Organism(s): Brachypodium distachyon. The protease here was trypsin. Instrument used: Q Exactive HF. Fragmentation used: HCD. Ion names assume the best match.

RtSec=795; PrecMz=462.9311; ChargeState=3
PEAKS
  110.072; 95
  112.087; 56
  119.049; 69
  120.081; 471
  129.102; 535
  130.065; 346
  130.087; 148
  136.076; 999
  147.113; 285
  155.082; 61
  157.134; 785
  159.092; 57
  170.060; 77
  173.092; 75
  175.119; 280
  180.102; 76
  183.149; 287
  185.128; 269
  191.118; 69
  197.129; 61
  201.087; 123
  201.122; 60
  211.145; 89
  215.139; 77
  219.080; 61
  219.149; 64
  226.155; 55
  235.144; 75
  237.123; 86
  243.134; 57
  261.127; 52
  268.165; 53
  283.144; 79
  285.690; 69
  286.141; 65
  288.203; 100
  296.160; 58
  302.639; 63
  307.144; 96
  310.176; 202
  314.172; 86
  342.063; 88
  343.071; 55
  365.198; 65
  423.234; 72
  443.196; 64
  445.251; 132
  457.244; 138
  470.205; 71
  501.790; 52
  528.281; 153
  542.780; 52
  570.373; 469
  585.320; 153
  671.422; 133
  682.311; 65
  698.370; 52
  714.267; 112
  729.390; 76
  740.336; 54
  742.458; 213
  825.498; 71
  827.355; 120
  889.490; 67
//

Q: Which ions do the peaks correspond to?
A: 175.119 (y(1) +R), 570.373 (y(5)), 285.690 (y(5)^2), 671.422 (y(6) +T), 742.458 (y(7) +A), 889.490 (y(8) +M(ox)), 445.251 (y(8)^2), 501.790 (y(9)^2 +L), 185.128 (b(2) +AL), 314.172 (b(3) +E), 825.498 (y(8)-CH4SO), 296.160 (b(3)-H2O), 157.134 (a(2)), 268.165 (internal PGI), 112.087 (imm. R-NH3)

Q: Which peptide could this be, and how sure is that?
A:
* ALEALM(ox)ATPGIKR [0.99]

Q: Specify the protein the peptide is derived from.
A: Elongation factor Tu (LOC100830133, I1IB68), residues 240 to 252.